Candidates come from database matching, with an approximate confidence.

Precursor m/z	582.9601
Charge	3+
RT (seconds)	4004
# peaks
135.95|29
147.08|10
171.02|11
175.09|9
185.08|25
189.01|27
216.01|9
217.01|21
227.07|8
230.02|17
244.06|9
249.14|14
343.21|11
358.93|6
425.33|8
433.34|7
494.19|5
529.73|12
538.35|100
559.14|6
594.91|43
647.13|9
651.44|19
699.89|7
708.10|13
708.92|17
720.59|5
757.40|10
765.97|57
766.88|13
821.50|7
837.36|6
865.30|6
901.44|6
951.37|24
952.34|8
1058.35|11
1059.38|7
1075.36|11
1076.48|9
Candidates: {"SEDNLIPEEEFLRR": "confident, 99%"}
PTMs: none | Chemical formula: C75H119N21O27 | Error: +0.0 ppm | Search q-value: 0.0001 | From protein: Splicing factor 3A subunit 1 (sf3a1.L, Q6GPA9) | Order taken from the database: S1-E2, D3-N4, P7-E8, E10-R13
What each peak is: 538.35 = y_8^2+; 765.97 = y_12^2+; 594.91 = y_9^2+; 189.01 = a_2; 217.01 = b_2; 651.44 = y_10^2+; 529.73 = y_8-NH3^2+ or y_8-H2O^2+; 1075.36 = y_8; 1076.48 = y_8 isotope; 175.09 = y_1; 425.33 = y_6^2+; 821.50 = y_13-H2O^2+; 559.14 = b_5; 720.59 = y_5

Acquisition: Source species: Xenopus laevis. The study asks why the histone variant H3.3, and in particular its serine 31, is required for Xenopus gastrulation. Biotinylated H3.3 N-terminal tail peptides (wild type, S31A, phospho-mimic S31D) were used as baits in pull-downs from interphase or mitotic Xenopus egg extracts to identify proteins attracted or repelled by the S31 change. Proteins were proteolysed with trypsin. For these measurements the instrument was Orbitrap Fusion and fragmentation was done by HCD. MS2 resolution: low (0.5 m/z tolerance).